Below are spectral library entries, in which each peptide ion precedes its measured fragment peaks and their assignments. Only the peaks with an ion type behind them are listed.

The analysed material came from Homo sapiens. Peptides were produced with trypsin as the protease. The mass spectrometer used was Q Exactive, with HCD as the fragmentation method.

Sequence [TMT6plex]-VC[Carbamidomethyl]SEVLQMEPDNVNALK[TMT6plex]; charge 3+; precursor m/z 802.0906
  m=804.4127;h=100 "b5"
  m=705.3442;h=78 "b4"
  m=376.2758;h=54 "y1"
  m=674.4404;h=49 "y4"
  m=917.4966;h=42 "b6"
  m=230.1702;h=38 "tag ion"
  m=1045.5560;h=35 "b7"
  m=489.3600;h=33 "y2"
  m=1099.6309;h=31 "y8"
  m=327.1299;h=25 "PDN internal"
  m=560.3976;h=21 "y3"
  m=1305.6370;h=15 "b9"
  m=677.3493;h=13 "a4"
  m=213.0872;h=12 "PD internal"
  m=329.2387;h=11 "b1"
  m=776.4180;h=11 "a5"
  m=426.1983;h=10 "PDNV internal"
  m=1176.5946;h=10 "b8"
  m=242.1500;h=10 "LQ internal"
  m=773.5096;h=9 "y5"
  m=489.2697;h=8 "b2"
  m=887.5511;h=8 "y6"
  m=1082.6062;h=8 "y8-NH3"
  m=576.3006;h=8 "b3"
  m=301.2439;h=7 "a1"
  m=1017.5610;h=6 "a7"
  m=1002.5809;h=5 "y7"
Certainty: very high, 99%

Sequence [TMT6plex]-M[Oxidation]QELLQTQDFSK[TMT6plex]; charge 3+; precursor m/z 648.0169
  m=747.3911;h=100 "b4"
  m=463.3074;h=95 "y2"
  m=230.1701;h=89 "tag ion"
  m=634.3068;h=80 "b3"
  m=610.3763;h=73 "y3"
  m=376.2755;h=63 "y1"
  m=725.4029;h=56 "y4"
  m=683.3924;h=53 "b4-CH4SO"
  m=570.3087;h=50 "b3-CH4SO"
  m=860.4750;h=44 "b5"
  m=120.0810;h=29 "immonium F"
  m=796.4782;h=25 "b5-CH4SO"
  m=954.5046;h=19 "y6"
  m=505.2640;h=19 "b2"
  m=853.4593;h=19 "y5"
  m=212.1031;h=16 "QT-H2O internal"
  m=345.1409;h=15 "TQD internal"
  m=924.5353;h=14 "b6-CH4SO"
  m=377.2054;h=13 "b1"
  m=230.1134;h=13 "QT internal"
  m=719.3954;h=12 "y10++"
  m=836.4385;h=10 "y5-NH3"
  m=988.5343;h=10 "b6"
  m=441.2662;h=10 "b2-CH4SO"
  m=242.1498;h=9 "LQ internal"
Certainty: very high, 99%

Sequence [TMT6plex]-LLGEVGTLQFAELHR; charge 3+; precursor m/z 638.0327
  m=642.4033;h=100 "b4"
  m=772.4097;h=47 "y6"
  m=175.1192;h=39 "y1"
  m=798.4935;h=32 "b6"
  m=230.1705;h=32 "tag ion"
  m=625.3420;h=29 "y5"
  m=343.2548;h=27 "b1"
  m=120.0811;h=26 "immonium F"
  m=741.4717;h=26 "b5"
  m=881.5302;h=24 "b7-H2O"
  m=900.4688;h=24 "y7"
  m=425.2627;h=20 "y3"
  m=899.5409;h=20 "b7"
  m=456.3389;h=20 "b2"
  m=513.3598;h=18 "b3"
  m=554.3050;h=17 "y4"
  m=614.4089;h=16 "a4"
  m=883.4459;h=15 "y7-NH3"
  m=312.1784;h=10 "y2"
  m=315.2599;h=10 "a1"
  m=295.1520;h=9 "y2-NH3"
  m=871.5449;h=8 "a7"
  m=242.1501;h=7 "LQ internal"
  m=1013.5543;h=7 "y8"
  m=713.4778;h=7 "a5"
  m=251.1505;h=7 "LH internal"
  m=1171.6189;h=5 "y10"
Certainty: very high, 99%

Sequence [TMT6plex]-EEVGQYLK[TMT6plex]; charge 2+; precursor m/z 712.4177
  m=230.1704;h=100 "tag ion"
  m=376.2757;h=47 "y1"
  m=488.2558;h=42 "b2"
  m=837.5043;h=30 "y5"
  m=359.2126;h=27 "b1"
  m=772.4066;h=24 "b5"
  m=652.4248;h=22 "y3"
  m=489.3616;h=21 "y2"
  m=331.2187;h=18 "a1"
  m=136.0760;h=18 "immonium Y"
  m=460.2625;h=18 "a2"
  m=744.4121;h=17 "a5"
  m=587.3256;h=14 "b3"
  m=935.4680;h=14 "b6"
  m=644.3457;h=13 "b4"
  m=936.5745;h=13 "y6"
  m=907.4780;h=13 "a6"
  m=1048.5557;h=13 "b7"
  m=1065.6158;h=12 "y7"
  m=559.3300;h=5 "a3"
Certainty: high, 90%

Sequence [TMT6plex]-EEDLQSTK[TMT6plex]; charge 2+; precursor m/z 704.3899
  m=603.2818;h=100 "b3"
  m=230.1698;h=76 "tag ion"
  m=844.4255;h=40 "b5"
  m=376.2748;h=36 "y1"
  m=805.4988;h=29 "y5"
  m=359.2122;h=29 "b1"
  m=564.3560;h=27 "y3"
  m=716.3646;h=22 "b4"
  m=477.3251;h=19 "y2"
  m=692.4138;h=18 "y4"
  m=695.8773;h=16 "precursor-NH3++"
  m=1049.5636;h=15 "y7"
  m=331.2171;h=15 "a1"
  m=920.5241;h=15 "y6"
  m=488.2539;h=14 "b2"
  m=931.4559;h=14 "b6"
  m=675.3857;h=12 "y4-NH3"
  m=460.2589;h=7 "a2"
  m=816.4243;h=5 "a5"
Certainty: very high, 99%